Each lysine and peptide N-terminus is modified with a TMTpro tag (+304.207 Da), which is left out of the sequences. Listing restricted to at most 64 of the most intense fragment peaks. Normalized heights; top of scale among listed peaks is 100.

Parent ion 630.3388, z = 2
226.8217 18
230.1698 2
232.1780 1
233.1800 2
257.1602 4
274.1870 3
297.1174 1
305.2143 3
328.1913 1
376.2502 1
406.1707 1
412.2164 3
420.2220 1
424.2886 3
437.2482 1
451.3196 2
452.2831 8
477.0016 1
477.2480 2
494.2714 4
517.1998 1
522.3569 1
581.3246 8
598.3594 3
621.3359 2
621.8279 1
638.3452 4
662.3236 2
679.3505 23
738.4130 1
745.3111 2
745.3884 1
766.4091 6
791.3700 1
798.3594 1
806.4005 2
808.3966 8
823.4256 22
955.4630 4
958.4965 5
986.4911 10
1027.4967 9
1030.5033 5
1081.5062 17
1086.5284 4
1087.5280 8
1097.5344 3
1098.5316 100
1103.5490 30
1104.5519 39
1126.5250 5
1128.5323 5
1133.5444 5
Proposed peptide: FEGQGYVR (confidence 99%)
Mods: only the fixed ones
Formula: C51[13C]7H87N13[15N]2O16
Precursor error: -0.0 ppm
Fragment annotation:
mz,ion
257.1602,y2-NH3
274.1870,y2
305.2143,whole tag
406.1707,int(GQGY)
420.2220,y3-NH3
424.2886,a1
437.2482,y3
452.2831,b1
477.2480,y4-NH3
494.2714,y4
581.3246,b2
621.3359,parent-H2O++
621.8279,parent-NH3++
638.3452,b3
662.3236,y6-NH3
679.3505,y6
738.4130,a4
766.4091,b4
791.3700,y7-NH3
806.4005,b5-NH3
808.3966,y7
823.4256,b5
958.4965,a6
986.4911,b6

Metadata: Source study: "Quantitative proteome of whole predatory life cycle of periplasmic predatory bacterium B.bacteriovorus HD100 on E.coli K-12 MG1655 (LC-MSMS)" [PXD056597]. The biological material was derived from Bdellovibrio bacteriovorus HD100. Recorded for this sample: strain: HD100 and K-12 MG1655; material: cell pellet; genotype: wild type; medium: Ca/HEPES buffer. Protease: trypsin. Instrument of acquisition: Orbitrap Fusion Lumos.